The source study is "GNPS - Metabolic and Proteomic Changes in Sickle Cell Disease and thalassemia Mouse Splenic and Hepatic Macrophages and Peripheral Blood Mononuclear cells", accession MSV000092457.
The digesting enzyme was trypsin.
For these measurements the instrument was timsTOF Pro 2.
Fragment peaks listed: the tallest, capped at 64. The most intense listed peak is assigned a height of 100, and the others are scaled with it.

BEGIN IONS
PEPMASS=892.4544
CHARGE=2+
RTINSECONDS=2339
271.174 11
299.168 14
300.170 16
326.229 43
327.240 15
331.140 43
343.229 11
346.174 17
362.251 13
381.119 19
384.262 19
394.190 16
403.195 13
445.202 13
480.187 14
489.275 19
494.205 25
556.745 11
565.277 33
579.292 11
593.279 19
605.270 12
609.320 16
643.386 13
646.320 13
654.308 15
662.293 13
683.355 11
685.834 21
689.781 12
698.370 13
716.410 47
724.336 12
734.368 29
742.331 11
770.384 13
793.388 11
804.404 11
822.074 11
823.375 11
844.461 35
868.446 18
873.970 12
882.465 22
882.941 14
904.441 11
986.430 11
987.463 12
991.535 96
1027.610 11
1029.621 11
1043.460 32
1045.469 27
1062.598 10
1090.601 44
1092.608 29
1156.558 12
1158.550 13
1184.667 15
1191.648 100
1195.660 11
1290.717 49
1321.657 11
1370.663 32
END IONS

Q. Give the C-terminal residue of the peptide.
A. Arginine, symbol R.

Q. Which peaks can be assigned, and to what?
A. 271.17 (y2-NH3), 331.14 (b3), 489.28 (y4), 494.21 (b4), 565.28 (a5), 593.28 (b5), 716.41 (y6), 793.39 (b7), 844.46 (y7), 991.54 (y8), 1090.60 (y9), 1191.65 (y10), 1290.72 (y11)

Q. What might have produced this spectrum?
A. IGC(+57.02)YVTVFQNISNLR
ID confidence: firm

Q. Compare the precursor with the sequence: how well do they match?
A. With a calculated m/z of 892.4616, the error comes to -8.1 ppm.

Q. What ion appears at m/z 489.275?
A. m/z 489.275 is y4: the last 4 residues (SNLR), charge 1+.

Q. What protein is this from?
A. Bridging integrator 2 (Bin2, D3Z6Q9), residues 203 to 217.